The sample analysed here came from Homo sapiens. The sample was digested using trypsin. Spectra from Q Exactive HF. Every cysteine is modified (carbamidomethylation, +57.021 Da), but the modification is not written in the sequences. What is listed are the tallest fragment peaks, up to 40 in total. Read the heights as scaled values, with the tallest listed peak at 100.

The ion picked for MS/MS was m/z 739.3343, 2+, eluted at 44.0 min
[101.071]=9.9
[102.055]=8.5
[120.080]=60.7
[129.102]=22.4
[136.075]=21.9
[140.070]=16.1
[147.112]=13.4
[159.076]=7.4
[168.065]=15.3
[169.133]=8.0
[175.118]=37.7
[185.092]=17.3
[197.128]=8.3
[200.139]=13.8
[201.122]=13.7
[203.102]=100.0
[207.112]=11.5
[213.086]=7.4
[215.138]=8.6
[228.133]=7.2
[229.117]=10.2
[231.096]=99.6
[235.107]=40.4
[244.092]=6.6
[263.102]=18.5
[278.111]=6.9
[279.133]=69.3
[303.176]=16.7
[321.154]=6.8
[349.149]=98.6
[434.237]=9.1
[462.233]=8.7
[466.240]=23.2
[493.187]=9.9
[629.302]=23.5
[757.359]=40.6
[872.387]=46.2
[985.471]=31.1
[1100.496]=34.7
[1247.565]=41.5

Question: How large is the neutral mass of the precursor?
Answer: The m/z less the proton mass (1.00728), all multiplied by 2, is 1476.654 Da.

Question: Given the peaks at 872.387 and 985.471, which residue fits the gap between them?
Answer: The spacing of 113.084 matches leucine or isoleucine (L/I), whose residue mass is 113.084.

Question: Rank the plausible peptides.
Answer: TEFN[+0.9840]LN[+0.9840]QYYQR [98%]

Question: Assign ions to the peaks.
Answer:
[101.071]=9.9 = immonium Q
[102.055]=8.5 = immonium E
[120.080]=60.7 = immonium F
[129.102]=22.4 = ?
[136.075]=21.9 = immonium Y
[140.070]=16.1 = ?
[147.112]=13.4 = ?
[159.076]=7.4 = ?
[168.065]=15.3 = ?
[169.133]=8.0 = ?
[175.118]=37.7 = y1+
[185.092]=17.3 = ?
[197.128]=8.3 = ?
[200.139]=13.8 = ?
[201.122]=13.7 = internal N[+0.9840]L-CO
[203.102]=100.0 = a2+
[207.112]=11.5 = ?
[213.086]=7.4 = b2-H2O+
[215.138]=8.6 = ?
[228.133]=7.2 = ?
[229.117]=10.2 = internal N[+0.9840]L
[231.096]=99.6 = b2+
[235.107]=40.4 = internal FN[+0.9840]-CO
[244.092]=6.6 = internal N[+0.9840]Q
[263.102]=18.5 = internal FN[+0.9840]
[278.111]=6.9 = ?
[279.133]=69.3 = ?
[303.176]=16.7 = y2+
[321.154]=6.8 = ?
[349.149]=98.6 = ?
[434.237]=9.1 = ?
[462.233]=8.7 = ?
[466.240]=23.2 = y3+
[493.187]=9.9 = b4+
[629.302]=23.5 = y4+
[757.359]=40.6 = y5+
[872.387]=46.2 = y6+
[985.471]=31.1 = y7+
[1100.496]=34.7 = y8+
[1247.565]=41.5 = y9+